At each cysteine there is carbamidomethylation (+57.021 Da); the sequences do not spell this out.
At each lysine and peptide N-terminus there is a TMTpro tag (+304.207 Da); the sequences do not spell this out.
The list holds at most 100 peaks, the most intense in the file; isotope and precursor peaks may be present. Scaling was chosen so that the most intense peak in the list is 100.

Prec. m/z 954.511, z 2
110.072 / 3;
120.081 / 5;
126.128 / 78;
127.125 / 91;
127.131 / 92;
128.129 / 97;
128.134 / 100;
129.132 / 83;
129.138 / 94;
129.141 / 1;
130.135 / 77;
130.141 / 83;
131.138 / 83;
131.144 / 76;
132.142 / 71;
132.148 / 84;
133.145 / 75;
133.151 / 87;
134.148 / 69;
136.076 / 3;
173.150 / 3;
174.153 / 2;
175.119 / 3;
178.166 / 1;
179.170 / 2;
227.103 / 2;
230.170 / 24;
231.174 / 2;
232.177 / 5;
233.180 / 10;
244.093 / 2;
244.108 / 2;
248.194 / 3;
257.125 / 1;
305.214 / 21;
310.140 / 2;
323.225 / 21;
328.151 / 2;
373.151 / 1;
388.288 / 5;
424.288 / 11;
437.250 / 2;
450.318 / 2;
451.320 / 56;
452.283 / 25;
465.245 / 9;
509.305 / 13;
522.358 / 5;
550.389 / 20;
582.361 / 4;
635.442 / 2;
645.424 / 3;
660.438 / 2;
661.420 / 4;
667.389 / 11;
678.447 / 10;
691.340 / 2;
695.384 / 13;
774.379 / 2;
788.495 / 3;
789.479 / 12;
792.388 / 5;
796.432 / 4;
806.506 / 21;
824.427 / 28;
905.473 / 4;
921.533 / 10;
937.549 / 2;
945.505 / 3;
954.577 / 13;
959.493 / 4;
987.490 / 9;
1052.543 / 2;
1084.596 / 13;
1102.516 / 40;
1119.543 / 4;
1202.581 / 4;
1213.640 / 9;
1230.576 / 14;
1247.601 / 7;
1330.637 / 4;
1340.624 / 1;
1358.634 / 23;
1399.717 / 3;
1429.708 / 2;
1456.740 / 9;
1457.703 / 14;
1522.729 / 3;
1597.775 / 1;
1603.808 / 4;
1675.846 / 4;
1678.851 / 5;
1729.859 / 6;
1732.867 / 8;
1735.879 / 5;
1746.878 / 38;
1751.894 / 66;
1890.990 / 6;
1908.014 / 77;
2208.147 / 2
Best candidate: FGWEYDQQVK
How sure: very strong, 99%
Modified residues: only the fixed ones
Chemical formula: C77[13C]14H132N16[15N]4O24
Calculated mass: 1907.0074 Da
Bonds covered: 9 of 9
From protein: Thioredoxin reductase 1, cytoplasmic-like (LOC103050303, A0A9F2N489)
Position in protein: 186-195
Precursor neutral mass: 1907.007 Da
Stretches of unproven order: none
Peak identities:
- reporter ion, 128.134
- reporter ion, 128.129
- reporter ion, 129.138
- reporter ion, 127.131
- reporter ion, 127.125
- reporter ion, 133.151
- reporter ion, 132.148
- reporter ion, 129.132
- reporter ion, 130.141
- reporter ion, 131.138
- reporter ion, 126.128
- reporter ion, 130.135
- parent, 1908.014
- reporter ion, 131.144
- reporter ion, 133.145
- reporter ion, 132.142
- reporter ion, 134.148
- y1, 451.320
- b6, 1102.516
- b4, 824.427
- b1, 452.283
- b8, 1358.634
- y4, 806.506
- cleaved tag, 305.214
- y2, 550.389
- b7, 1230.576
- b9, 1457.703
- b2, 509.305
- b3, 695.384
- y6, 1084.596
- y4-NH3, 789.479
- a3, 667.389
- a1, 424.288
- y5, 921.533
- y3, 678.447
- b5, 987.490
- y7, 1213.640
- y9, 1456.740
- imm(F), 120.081
- y3-NH3, 661.420
- a7, 1202.581
- a4, 796.432
- a5, 959.493
- a8, 1330.637
- parent-H2O^2, 945.505
- y8, 1399.717
- y4-H2O, 788.495
- imm(Y), 136.076
- a9, 1429.708
- GW internal, 244.108
- y3-H2O, 660.438
- DQ internal, 244.093
- GWE internal, 373.151
- b8-H2O, 1340.624
- reporter ion, 129.141
- QQ internal, 257.125

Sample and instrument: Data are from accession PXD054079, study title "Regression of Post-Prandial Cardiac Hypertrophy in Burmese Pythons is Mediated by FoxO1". The sample was prepared from Python bivittatus. Sample details: material: heart ventricle tissue; mixed: pooled feeding timepoints (TMT multiplex). The peptides result from digestion with trypsin. Run on Q Exactive HF-X. Processing: isotope clusters collapsed and converted to charge 1; other peaks left as measured.